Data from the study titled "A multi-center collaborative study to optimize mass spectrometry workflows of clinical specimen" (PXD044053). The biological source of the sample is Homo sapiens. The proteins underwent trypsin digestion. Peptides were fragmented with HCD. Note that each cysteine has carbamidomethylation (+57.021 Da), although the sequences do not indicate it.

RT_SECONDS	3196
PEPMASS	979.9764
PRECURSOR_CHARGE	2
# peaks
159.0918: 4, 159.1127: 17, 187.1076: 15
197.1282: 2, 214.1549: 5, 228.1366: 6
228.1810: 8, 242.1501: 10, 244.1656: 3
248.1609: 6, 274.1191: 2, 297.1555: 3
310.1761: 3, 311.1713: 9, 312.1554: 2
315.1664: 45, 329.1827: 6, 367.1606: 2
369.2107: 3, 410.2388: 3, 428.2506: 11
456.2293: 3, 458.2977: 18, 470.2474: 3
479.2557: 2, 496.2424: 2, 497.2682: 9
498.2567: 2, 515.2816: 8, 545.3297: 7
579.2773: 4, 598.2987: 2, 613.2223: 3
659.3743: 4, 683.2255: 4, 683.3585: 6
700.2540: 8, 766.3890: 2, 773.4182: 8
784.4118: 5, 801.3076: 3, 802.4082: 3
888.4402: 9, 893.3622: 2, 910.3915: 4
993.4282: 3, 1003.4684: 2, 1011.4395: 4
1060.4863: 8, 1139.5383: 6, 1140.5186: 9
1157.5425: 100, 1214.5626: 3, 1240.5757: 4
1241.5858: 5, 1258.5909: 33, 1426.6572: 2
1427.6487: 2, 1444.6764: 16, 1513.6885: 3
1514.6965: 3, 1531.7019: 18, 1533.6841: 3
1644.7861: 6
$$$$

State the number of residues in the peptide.
Number of residues: 18.

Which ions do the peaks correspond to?
y2 +TK 248.1609; y4 +PI 458.2977; y5 +S 545.3297; y6 +N 659.3743; y7 +N 773.4182; y8 +D 888.4402; y9 +D 1003.4684; y10 +G 1060.4863; y11 +P 1157.5425; y11++ 579.2773; y12 +T 1258.5909; y13 +W 1444.6764; y14 +S 1531.7019; y15 +L 1644.7861; b2 +SV 187.1076; b3 +Q 315.1664; b4 +L 428.2506; b5 +S 515.2816; b7 +WT 802.4082; y11-H2O 1139.5383; y11-NH3 1140.5186; y12-H2O 1240.5757; y13-H2O 1426.6572; y13-NH3 1427.6487; y14-H2O 1513.6885; b3-H2O 297.1555; b4-H2O 410.2388; b5-H2O 497.2682; b5-NH3 498.2567; a2 159.1127; internal QL-CO 214.1549; internal VQ 228.1366; internal QL 242.1501; internal SW 274.1191; internal QLS-H2O 311.1713; internal QLS 329.1827; internal PGDDNN 613.2223; imm W 159.0918; y12-H2O M+1 1241.5858; y14-H2O M+1 1514.6965

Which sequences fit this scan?
SVQLSWTPGDDNNSPITK [confident]